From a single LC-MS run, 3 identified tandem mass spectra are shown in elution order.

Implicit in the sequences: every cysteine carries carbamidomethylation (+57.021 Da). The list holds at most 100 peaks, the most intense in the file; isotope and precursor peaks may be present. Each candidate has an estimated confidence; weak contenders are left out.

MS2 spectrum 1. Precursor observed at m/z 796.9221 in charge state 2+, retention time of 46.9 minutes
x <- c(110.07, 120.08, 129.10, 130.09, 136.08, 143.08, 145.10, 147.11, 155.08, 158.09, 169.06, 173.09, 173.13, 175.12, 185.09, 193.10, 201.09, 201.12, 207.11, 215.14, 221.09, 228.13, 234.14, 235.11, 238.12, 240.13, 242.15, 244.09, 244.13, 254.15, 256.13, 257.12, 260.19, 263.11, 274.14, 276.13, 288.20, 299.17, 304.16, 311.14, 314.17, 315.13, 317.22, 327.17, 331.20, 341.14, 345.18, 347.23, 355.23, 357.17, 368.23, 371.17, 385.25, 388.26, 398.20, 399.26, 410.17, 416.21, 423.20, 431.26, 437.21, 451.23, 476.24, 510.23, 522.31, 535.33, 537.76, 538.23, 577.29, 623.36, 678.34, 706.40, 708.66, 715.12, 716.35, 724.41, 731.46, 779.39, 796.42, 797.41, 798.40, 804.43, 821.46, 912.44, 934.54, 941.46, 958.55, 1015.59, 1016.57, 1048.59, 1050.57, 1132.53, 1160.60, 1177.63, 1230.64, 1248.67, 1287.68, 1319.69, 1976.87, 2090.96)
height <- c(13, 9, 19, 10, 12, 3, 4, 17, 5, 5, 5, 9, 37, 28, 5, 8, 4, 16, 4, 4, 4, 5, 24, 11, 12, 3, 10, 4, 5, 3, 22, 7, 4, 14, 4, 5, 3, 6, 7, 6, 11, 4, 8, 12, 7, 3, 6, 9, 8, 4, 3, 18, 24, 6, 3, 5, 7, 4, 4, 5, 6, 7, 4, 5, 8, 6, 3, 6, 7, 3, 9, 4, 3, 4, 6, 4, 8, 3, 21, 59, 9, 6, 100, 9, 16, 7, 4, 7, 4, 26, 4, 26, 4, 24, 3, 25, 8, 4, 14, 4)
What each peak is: H immonium 110.07; AA internal 143.08; a2 145.10; b2-H2O 155.08; y1-NH3 158.09; b2 173.09; y1 175.12; AE internal 201.09; NL internal 228.13; EN internal 244.09; TAA internal 244.13; b3-H2O 256.13; b3 274.14; y2 288.20; AEN internal 315.13; b4-H2O 327.17; b4 345.18; ENL internal 357.17; y3-NH3 368.23; y3 385.25; b5-H2O 398.20; b5 416.21; PTTH internal 437.21; y4 522.31; y5 623.36; y6-H2O 706.40; y6 724.41; y7-NH3 804.43; y7 821.46; y8 934.54; y9 1048.59; y10-NH3 1160.60; y10 1177.63; y11-H2O 1230.64; y11 1248.67
Top hit: ATTAAENLPTTHPIR
Confidence in the match: 99%
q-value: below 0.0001

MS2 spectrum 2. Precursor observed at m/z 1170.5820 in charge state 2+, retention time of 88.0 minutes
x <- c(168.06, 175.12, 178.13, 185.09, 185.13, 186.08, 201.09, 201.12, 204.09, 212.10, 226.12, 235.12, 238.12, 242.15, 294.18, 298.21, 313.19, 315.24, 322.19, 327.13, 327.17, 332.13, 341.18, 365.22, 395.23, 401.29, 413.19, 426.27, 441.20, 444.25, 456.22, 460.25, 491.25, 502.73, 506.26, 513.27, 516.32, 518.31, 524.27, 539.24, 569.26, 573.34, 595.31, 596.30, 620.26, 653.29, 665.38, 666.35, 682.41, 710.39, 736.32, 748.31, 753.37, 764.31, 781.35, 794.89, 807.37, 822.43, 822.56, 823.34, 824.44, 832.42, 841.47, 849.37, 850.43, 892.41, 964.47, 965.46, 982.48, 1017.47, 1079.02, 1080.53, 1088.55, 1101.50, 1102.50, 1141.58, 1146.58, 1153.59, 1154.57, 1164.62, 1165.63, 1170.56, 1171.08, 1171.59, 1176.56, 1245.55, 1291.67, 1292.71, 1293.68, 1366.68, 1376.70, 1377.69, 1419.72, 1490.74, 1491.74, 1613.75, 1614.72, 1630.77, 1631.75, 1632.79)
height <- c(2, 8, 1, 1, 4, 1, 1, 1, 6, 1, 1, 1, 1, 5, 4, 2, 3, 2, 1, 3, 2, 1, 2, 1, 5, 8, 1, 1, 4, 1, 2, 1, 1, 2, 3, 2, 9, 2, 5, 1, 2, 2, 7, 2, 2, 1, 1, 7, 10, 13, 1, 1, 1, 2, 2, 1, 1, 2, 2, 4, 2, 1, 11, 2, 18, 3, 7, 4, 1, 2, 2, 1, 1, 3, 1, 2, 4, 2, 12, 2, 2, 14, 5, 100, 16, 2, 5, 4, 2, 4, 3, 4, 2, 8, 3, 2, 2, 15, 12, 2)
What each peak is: b2 185.13; y2 294.18; b3 298.21; ALQ internal 313.19; NPD internal 327.13; PSAA internal 327.17; PDK internal 341.18; y3 395.23; QFH internal 413.19; b4 426.27; ALQF internal 460.25; y4-H2O 506.26; y4 524.27; b5 573.34; y5 595.31; y6 666.35; a6 682.41; b6 710.39; y7 753.37; y15-NH3 2+ 807.37; y8-H2O 832.42; y8 850.43; y9 964.47; b10 1164.62; b10 M+1 1165.63; y11 1176.56; b12 1376.70; b12 M+1 1377.69; b13 1490.74; b13 M+1 1491.74; y15-NH3 1613.75; y15 1630.77
Top hit: LALQFHPDKNPDNPSAAETFK
Confidence in the match: 99%
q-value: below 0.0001

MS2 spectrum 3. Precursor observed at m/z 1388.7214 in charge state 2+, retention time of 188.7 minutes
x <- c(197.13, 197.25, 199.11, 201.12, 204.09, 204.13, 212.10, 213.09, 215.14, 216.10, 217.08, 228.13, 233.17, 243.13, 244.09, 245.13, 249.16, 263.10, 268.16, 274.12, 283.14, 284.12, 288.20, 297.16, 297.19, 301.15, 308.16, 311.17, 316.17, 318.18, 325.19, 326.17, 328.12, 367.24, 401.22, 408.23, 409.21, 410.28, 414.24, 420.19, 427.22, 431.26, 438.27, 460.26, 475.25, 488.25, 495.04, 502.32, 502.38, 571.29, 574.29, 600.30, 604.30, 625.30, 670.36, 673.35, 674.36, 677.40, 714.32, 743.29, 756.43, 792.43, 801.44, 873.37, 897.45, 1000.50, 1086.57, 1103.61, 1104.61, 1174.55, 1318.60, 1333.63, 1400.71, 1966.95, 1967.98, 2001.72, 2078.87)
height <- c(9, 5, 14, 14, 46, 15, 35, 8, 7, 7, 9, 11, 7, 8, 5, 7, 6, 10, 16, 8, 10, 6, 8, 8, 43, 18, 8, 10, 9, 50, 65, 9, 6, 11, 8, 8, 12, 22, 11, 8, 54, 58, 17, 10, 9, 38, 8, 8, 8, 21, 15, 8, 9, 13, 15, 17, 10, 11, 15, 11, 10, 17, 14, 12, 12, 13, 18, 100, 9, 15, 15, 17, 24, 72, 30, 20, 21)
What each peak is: y2 204.13; PGG internal 212.10; GGI internal 228.13; b3 268.16; a4 297.19; y3-NH3 301.15; y3 318.18; b4 325.19; a5 410.28; y4-NH3 414.24; PTID internal 427.22; y4 431.26; b5 438.27; IDFV internal 475.25; PGGIY internal 488.25; PTIDFV internal 673.35; y6 677.40; y7 792.43; y10-NH3 1086.57; y10 1103.61; y10 M+1 1104.61; b19-NH3 1967.98
Top hit: LPGGIYTVSCGNINNLPTIDFVINGK
Confidence in the match: 90%
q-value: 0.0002

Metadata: Origin (species): Schistosoma mansoni. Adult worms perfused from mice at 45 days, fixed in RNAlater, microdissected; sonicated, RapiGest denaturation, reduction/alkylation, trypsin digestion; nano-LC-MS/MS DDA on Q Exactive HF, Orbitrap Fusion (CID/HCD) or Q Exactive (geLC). The sample: material: male posterior third (back end); time: adult, 45 days after mouse infection; sex: male. Digestion enzyme: trypsin.